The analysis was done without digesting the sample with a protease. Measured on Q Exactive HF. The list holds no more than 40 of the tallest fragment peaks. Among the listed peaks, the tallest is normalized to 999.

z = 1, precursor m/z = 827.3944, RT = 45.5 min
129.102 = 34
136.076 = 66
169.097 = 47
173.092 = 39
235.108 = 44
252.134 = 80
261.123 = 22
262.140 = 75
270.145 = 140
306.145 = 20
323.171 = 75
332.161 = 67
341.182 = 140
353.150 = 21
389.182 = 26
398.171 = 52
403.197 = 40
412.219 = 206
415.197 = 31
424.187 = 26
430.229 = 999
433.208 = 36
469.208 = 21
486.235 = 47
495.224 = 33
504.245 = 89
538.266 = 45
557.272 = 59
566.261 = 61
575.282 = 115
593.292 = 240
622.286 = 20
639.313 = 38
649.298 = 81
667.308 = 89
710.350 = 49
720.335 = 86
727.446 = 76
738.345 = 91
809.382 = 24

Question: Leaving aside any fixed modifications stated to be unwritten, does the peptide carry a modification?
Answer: No reportable modification.

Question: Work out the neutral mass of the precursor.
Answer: From (m/z − 1.00728) × 1 we get 826.387 Da.

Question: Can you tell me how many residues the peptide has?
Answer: Peptide length = 8 residues.

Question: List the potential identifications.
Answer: {"YAYPATAA": 0.99}

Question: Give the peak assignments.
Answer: 262.140 (y3) | 430.229 (y5) | 593.292 (y6) | 235.108 (b2) | 398.171 (b3) | 495.224 (b4) | 566.261 (b5) | 667.308 (b6) | 738.345 (b7) | 412.219 (y5-H2O) | 575.282 (y6-H2O) | 649.298 (b6-H2O) | 720.335 (b7-H2O) | 538.266 (a5) | 639.313 (a6) | 710.350 (a7) | 809.382 (prec-H2O) | 169.097 (PA internal) | 173.092 (AT internal) | 252.134 (PAT-H2O internal) | 261.123 (YP internal) | 270.145 (PAT internal) | 332.161 (AYP internal) | 341.182 (PATA internal) | 403.197 (AYPA internal) | 433.208 (YPAT internal) | 136.076 (imm Y)

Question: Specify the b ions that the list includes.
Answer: b2, b3, b4, b5, b6 and b7.